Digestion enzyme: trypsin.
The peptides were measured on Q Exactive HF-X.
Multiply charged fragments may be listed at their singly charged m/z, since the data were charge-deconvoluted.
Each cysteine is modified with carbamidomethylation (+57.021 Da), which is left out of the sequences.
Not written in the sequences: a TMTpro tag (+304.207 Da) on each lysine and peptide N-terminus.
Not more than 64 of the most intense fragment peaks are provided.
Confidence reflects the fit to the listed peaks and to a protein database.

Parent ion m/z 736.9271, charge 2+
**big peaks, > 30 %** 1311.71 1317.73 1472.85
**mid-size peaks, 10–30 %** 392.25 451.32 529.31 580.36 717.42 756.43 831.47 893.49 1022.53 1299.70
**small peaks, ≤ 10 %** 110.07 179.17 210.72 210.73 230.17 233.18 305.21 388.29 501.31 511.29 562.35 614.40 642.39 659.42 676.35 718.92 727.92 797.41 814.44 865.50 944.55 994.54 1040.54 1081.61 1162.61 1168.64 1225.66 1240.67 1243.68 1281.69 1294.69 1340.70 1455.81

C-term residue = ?
K, that is, lysine.

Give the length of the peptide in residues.
It contains 7 residues.

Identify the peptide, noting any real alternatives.
1. SHLNHEK: very high, 99%

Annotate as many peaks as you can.
immonium H at 110.07 | cleaved tag at 305.21 | b1+ at 392.25 | y1+ at 451.32 | a2+ at 501.31 | b2-H2O+ at 511.29 | b2+ at 529.31 | y2-H2O+ at 562.35 | y2+ at 580.36 | a3+ at 614.40 | b3+ at 642.39 | y3+ at 717.42 | p-H2O++ at 727.92 | b4+ at 756.43 | y4-NH3+ at 814.44 | y4+ at 831.47 | a5+ at 865.50 | b5+ at 893.49 | y5+ at 944.55 | a6+ at 994.54 | b6+ at 1022.53 | y6+ at 1081.61 | p+ at 1472.85

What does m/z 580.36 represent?
m/z 580.36 = y2+; the last 2 residues (EK), charge 1+.